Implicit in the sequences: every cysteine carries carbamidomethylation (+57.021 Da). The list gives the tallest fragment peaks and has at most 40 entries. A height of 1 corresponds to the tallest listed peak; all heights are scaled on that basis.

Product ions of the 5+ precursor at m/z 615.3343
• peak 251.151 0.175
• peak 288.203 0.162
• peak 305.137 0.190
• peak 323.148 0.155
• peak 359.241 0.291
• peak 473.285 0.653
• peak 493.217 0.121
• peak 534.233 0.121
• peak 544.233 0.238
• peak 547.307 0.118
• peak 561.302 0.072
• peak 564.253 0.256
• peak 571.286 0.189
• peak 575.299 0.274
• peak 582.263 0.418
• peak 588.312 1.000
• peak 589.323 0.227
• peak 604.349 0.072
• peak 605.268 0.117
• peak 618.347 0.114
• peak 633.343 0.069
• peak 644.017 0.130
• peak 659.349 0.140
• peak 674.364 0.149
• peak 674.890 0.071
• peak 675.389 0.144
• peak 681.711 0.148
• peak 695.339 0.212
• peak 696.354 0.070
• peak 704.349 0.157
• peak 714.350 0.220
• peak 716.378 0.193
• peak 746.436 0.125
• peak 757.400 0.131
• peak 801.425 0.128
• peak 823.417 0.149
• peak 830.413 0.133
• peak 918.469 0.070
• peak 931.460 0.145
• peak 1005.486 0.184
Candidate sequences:
- NAHSTAIAGLTFLHREPLLVTNGADNALR: 99%
Formula: C134H218N42O41
Calculated mass: 3071.6265 Da
Bonds covered: 13 of 28
From protein: WD repeat-containing protein 36 (WDR36, Q8NI36)
Position in protein: 274-302
Organism: Homo sapiens
Measured neutral mass: 3071.635 Da
Assignments: 288.203 [y2], 359.241 [y3], 473.285 [y4], 588.312 [y5], 659.349 [y6], 716.378 [y7], 830.413 [y8], 931.460 [y9], 323.148 [b3], 582.263 [b6], 823.417 [b9], 644.017 [b18^3], 681.711 [b19^3], 571.286 [y5-17], 305.137 [b3-18], 493.217 [b5-18], 564.253 [b6-18], 251.151 [int(LH)]

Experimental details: Sample organism: Homo sapiens. Sample conditions: material: cultured colon cancer cells; method: Q Exactive LC-MS/MS. Enzyme used for proteolysis: trypsin. Acquired with HCD fragmentation.